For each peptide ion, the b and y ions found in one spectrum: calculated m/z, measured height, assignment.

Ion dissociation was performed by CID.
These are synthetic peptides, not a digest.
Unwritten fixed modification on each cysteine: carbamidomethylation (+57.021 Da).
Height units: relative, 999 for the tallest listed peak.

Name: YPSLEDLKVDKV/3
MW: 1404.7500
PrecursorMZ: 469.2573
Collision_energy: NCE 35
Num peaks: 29
181.108 1 y3++
230.642 4 y4++
246.181 32 y2
261.123 133 b2
294.689 26 y5++
348.155 8 b3
351.231 906 y6++
361.208 23 y3
408.745 42 y7++
460.277 144 y4
461.239 29 b4
473.266 10 y8++
529.808 61 y9++
573.324 597 y10++
580.795 30 b10++
588.372 27 y5
590.282 197 b5
621.851 999 y11++
644.843 106 b11++
701.456 21 y6
705.309 372 b6
816.483 12 y7
818.393 11 b7
945.525 13 y8
946.488 8 b8
1045.556 1 b9
1058.609 4 y9
1145.641 1 y10
1160.583 4 b10

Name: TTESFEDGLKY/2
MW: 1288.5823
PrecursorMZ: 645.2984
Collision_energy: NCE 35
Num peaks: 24
182.081 28 y1
203.103 125 b2
298.158 1 y5++
310.176 725 y2
332.145 45 b3
362.679 1 y6++
419.177 64 b4
423.260 34 y3
436.213 10 y7++
480.282 191 y4
544.251 101 y9++
554.761 200 b10++
566.246 64 b5
595.309 311 y5
695.288 99 b6
724.351 289 y6
810.315 120 b7
867.337 44 b8
871.420 259 y7
958.452 557 y8
980.421 999 b9
1087.494 836 y9
1108.516 489 b10
1188.542 19 y10

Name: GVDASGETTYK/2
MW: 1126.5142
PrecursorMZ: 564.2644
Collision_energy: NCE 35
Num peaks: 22
272.124 254 b3
310.176 84 y2
321.161 1 y5++
343.161 252 b4
393.187 9 y7++
411.224 99 y3
428.706 5 y8++
430.193 439 b5
486.219 203 y9++
487.215 68 b6
512.271 188 y4
535.754 12 y10++
616.257 98 b7
641.314 120 y5
698.336 958 y6
717.305 56 b8
785.368 999 y7
818.353 64 b9
856.405 327 y8
971.432 859 y9
981.416 64 b10
1070.500 1 y10